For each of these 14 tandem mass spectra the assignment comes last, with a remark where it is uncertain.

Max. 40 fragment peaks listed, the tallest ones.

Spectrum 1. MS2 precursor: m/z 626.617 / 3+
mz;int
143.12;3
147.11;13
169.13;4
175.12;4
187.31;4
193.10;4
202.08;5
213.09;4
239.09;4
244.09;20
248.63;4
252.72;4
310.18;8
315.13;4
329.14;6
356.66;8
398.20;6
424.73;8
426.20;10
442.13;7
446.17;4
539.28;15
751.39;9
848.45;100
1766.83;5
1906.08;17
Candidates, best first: {"GAN[Deamidated]AMGYSNYPDNVIYK": "probable"}
Identified fragments: 848.45 y_7; 244.09 b_3; 539.28 PDNVI internal; 147.11 y_1; 426.20 PDNV internal; 751.39 y_6; 310.18 y_2; 424.73 y_7^2; 329.14 DNV internal; 202.08 SN internal; 213.09 PD internal; 315.13 b_4; 446.17 b_5

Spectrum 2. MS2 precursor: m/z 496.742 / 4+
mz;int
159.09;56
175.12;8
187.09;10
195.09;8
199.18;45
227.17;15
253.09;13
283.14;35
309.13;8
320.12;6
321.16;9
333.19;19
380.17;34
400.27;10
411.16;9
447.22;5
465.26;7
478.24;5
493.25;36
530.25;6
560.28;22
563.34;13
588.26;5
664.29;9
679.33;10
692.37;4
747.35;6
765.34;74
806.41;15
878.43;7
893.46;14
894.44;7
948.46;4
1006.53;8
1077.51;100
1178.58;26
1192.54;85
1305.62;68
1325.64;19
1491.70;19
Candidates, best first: {"HGNALWLN[Deamidated]EREC[Carbamidomethyl]SIQR": "probable"}
Identified fragments: 1077.51 y_8; 1192.54 y_9; 1305.62 y_10; 159.09 Imm-W; 493.25 b_5; 380.17 b_4; 1491.70 y_11; 679.33 b_6; 195.09 b_2; 175.12 y_1; 309.13 b_3; 465.26 a_5; 530.25 y_8-18^2; 588.26 y_9-17^2; 948.46 y_7

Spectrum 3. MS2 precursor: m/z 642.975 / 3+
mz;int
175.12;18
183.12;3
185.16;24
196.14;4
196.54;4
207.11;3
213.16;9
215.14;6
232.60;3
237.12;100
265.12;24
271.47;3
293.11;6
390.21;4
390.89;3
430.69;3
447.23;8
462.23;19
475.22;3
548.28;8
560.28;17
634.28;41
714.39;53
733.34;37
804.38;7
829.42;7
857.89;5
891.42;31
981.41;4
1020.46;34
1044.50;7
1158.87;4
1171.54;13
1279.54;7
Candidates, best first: {"VLGQLHGGPSSC[Carbamidomethyl]S[Formyl]ATGTNR": "outside chance", "VLGQLHGGPSS[Formyl]C[Carbamidomethyl]SATGTNR": "outside chance"}
Identified fragments for the leading candidate: 185.16 a_2; 175.12 y_1; 213.16 b_2; 447.23 y_4; 548.28 y_5; 1279.54 y_13; 857.89 y_17^2; 390.21 y_3; 981.41 y_9

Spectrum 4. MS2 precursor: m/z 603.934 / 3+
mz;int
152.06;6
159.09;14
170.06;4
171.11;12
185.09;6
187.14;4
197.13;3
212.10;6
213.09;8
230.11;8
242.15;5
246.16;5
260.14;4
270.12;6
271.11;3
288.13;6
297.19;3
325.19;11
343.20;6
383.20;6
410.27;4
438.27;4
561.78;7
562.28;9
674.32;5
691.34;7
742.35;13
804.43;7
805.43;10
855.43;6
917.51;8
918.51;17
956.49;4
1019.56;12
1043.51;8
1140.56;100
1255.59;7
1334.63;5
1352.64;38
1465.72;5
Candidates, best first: {"VDRPDDYEPPVQQEV plus an aluminium ion in place of three protons (+23.958 Da), site not determined": "uncertain"}
Identified fragments: nothing assigned

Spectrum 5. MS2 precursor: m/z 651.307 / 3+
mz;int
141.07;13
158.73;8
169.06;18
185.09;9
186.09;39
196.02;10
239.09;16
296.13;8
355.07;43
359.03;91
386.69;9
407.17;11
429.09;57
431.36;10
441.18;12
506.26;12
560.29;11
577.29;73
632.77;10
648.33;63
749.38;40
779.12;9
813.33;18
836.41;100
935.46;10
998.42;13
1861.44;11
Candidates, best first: {"ANPSESQGSSAVSTAASNASK selected as M+1": "probable"}
Identified fragments: 836.41 y_9; 577.29 y_6; 648.33 y_7; 749.38 y_8; 186.09 b_2; 169.06 b_2-17; 998.42 b_11-18; 506.26 y_5; 185.09 PS internal

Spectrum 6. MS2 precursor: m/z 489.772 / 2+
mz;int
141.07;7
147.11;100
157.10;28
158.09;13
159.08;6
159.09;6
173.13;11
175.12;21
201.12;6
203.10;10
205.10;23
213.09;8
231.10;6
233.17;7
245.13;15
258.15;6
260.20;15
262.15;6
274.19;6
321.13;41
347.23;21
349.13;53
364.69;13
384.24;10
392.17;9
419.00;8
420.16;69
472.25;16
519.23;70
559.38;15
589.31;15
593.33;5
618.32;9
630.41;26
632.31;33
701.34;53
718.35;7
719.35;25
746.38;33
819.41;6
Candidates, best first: {"N[Ammonia-loss]GGHAVISIK": "favoured"}
Identified fragments: 147.11 y_1; 519.23 b_6; 420.16 b_5; 349.13 b_4; 701.34 b_8-18; 321.13 a_4; 632.31 b_7; 630.41 y_6; 719.35 b_8; 347.23 y_3; 260.20 y_2; 559.38 y_5; 173.13 IS-28 internal; 384.24 y_7^2; 392.17 a_5; 201.12 IS internal

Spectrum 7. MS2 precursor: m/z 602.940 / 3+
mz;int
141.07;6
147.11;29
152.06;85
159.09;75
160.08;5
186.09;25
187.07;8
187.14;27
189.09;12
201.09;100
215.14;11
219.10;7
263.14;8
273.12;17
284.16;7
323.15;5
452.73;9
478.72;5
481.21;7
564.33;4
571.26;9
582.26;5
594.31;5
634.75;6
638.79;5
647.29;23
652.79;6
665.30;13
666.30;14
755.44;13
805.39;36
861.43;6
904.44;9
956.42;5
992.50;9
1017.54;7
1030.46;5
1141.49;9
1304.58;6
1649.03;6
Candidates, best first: {"NAHSATTWSGQYVGGAEA": "probable"}
Identified fragments: 201.09 y_2-18; 159.09 Imm-W; 186.09 b_2; 273.12 SGQ internal; 666.30 y_7; 665.30 b_7-18; 1141.49 b_11; 571.26 b_11^2; 263.14 YV internal; 481.21 b_5; 219.10 y_2; 1304.58 b_12; 652.79 b_12^2; 956.42 b_9; 323.15 b_3; 582.26 b_6; 478.72 b_9^2

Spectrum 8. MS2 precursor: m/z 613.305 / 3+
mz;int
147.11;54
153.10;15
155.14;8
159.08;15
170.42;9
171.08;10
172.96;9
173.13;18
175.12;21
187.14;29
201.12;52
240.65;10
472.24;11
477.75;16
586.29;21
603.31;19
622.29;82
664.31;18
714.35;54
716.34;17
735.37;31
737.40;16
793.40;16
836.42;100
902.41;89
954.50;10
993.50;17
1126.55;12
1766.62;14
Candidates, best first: {"ARTQEQMGVTISDC[Carbamidomethyl]IK selected as M+1": "probable"}
Identified fragments: 836.42 y_7; 902.41 b_8; 622.29 y_5; 147.11 y_1; 714.35 b_6; 201.12 VT internal; 735.37 y_6; 586.29 b_5; 173.13 VT-28 internal

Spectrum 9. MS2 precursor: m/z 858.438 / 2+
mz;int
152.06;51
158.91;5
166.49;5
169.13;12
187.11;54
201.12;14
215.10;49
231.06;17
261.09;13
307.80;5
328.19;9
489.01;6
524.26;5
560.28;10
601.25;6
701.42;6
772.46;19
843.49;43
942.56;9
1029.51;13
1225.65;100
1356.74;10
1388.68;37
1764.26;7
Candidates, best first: {"DVISDDEVAAIQELAK": "probable"}
Identified fragments: 187.11 a_2; 215.10 b_2; 843.49 y_8; 1388.68 y_13; 772.46 y_7; 231.06 DD internal; 201.12 y_2-17; 328.19 b_3; 942.56 y_9; 701.42 y_6

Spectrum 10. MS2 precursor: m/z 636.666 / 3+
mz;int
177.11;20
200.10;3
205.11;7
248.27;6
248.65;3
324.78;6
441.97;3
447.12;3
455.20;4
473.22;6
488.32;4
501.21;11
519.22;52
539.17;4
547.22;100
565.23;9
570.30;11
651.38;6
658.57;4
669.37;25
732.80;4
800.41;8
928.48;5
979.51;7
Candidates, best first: {"RGIQDVMQEAQYLVTR selected as M+1": "probable"}
Identified fragments: 669.37 b_6; 570.30 b_5; 800.41 b_7; 979.51 y_8; 651.38 y_5; 488.32 y_4

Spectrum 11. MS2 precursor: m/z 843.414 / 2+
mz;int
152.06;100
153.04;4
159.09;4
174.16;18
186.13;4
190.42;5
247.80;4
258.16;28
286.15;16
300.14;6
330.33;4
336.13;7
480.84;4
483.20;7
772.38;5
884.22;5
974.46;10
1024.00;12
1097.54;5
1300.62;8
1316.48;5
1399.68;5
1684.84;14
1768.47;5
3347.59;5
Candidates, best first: {"WVVAQAEEDYVTFK selected as M+1": "uncertain"}
Identified fragments: 258.16 a_2; 286.15 b_2; 1300.62 y_11; 1399.68 y_12; 772.38 y_6; 159.09 Imm-W

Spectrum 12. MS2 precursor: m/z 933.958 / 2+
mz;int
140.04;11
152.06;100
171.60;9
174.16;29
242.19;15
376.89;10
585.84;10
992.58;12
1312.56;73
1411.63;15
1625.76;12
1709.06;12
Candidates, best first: {"LQTLVN[Deamidated]DYNTTEEVAR": "outside chance", "LQTLVNDYN[Deamidated]TTEEVAR": "outside chance"}
Identified fragments for the leading candidate: 1312.56 y_11; 1411.63 y_12; 1625.76 y_14

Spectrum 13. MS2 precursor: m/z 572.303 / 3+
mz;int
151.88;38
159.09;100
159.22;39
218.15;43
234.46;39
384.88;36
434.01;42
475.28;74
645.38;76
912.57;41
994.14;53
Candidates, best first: {"GQNLEQVNWAVSGLAK selected as M+1": "uncertain"}
Identified fragments: 159.09 Imm-W; 645.38 y_7; 475.28 y_5; 218.15 y_2

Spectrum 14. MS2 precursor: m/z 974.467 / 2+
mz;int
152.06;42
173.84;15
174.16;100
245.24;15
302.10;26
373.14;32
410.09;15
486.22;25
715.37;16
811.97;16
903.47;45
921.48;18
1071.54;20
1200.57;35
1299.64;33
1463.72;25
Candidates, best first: {"DADALYVEQIDVGESAPR": "probable"}
Identified fragments: 1200.57 y_11; 1299.64 y_12; 373.14 b_4; 302.10 b_3; 486.22 b_5; 1071.54 y_10; 715.37 y_7

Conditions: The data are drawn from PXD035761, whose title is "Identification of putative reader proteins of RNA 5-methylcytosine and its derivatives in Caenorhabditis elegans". The origin of the sample is Caenorhabditis elegans. Cleaved with trypsin. The instrument was Q Exactive. These are deconvoluted peaks, so an ion of higher charge, the precursor included, can appear at its 1+ m/z.